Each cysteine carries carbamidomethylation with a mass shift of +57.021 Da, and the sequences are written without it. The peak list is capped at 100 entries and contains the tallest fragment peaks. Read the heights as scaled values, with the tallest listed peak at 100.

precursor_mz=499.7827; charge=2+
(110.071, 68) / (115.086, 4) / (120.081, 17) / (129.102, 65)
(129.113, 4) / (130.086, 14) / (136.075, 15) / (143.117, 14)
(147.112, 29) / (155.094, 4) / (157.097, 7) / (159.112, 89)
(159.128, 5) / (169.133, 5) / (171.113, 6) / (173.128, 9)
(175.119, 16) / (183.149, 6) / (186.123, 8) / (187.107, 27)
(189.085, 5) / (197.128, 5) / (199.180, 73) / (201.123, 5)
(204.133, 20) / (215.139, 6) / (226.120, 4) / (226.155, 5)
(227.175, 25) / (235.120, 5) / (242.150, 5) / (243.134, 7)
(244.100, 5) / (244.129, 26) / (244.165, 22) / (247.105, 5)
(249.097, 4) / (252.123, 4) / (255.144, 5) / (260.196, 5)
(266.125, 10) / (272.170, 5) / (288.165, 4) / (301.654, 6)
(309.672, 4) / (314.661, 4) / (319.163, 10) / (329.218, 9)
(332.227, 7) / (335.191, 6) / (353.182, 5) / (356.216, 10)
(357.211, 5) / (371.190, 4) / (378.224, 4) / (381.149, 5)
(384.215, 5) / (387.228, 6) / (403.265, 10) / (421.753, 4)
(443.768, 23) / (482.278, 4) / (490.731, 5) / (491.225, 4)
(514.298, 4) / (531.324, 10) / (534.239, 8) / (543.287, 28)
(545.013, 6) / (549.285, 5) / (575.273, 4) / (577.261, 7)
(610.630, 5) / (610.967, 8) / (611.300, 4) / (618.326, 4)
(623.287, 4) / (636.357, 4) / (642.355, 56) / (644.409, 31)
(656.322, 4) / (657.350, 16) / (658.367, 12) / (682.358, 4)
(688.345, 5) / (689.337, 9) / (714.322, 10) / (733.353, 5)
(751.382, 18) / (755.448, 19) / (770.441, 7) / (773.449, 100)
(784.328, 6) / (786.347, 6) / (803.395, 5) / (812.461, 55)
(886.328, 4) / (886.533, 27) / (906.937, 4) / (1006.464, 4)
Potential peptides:
* SVGIVGNQPK, firm, 99%
Mods: none
Elemental formula: C43H75N13O14
Calculated monoisotopic mass: 997.5556 Da
Explained intensity: 33%
Bonds covered: 6 of 9
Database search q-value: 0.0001
Observed mass: 997.551 Da
Ion assignments: 147.112 y1; 244.165 y2; 543.287 y5; 642.355 y6; 378.224 y7^2; 812.461 y8; 187.107 b2; 244.129 b3; 357.211 b4; 129.102 y1-H2O; 130.086 y1-NH3; 226.155 y2-H2O; 226.120 b3-H2O; 159.112 a2; 329.218 a4

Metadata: The sample analysed here came from Cricetulus griseus. Recorded for this sample: strain: CHO-K1 (monoclonal antibody producing); material: cells; medium: SFM-II; treatment: temperature shift to 31 °C. Digestion: trypsin. Instrument = Orbitrap Eclipse; fragmentation = HCD.